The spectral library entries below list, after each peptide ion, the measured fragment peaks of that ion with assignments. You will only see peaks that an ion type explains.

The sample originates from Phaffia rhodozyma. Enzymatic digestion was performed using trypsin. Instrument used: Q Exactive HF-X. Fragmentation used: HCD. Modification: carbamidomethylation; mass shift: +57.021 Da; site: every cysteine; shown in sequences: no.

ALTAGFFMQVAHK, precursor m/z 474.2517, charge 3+
[
110.072		10.0 (immonium H)
120.081		58.3 (immonium F)
129.102		5.8 (y1-H2O)
130.086		5.1 (y1-NH3)
147.113		8.7 (y1)
157.133		100.0 (a2)
185.128		29.7 (b2)
230.113		24.5 (internal TAG)
266.161		13.1 (y2-H2O)
268.165		5.4 (b3-H2O)
276.134		5.8 (internal AGF)
284.171		26.6 (y2)
308.172		4.5 (internal VAH)
352.165		6.2 (internal GFF)
355.208		20.9 (y3)
359.172		5.8 (internal MQV)
377.181		4.7 (internal TAGF)
407.175		3.8 (internal FMQ)
430.726		9.4 (y7 2+)
454.277		19.2 (y4)
504.261		4.5 (y8 2+)
506.239		3.4 (internal FMQV)
532.771		10.7 (y9 2+)
543.292		10.3 (b6-H2O)
565.308		13.8 (y5-NH3)
568.289		6.5 (y10 2+)
582.336		17.7 (y5)
618.813		3.6 (y11 2+)
690.360		13.1 (b7-H2O)
713.375		32.4 (y6)
860.444		31.0 (y7)
1007.515		3.9 (y8)
1064.535		19.4 (y9)
]
Estimated confidence: confident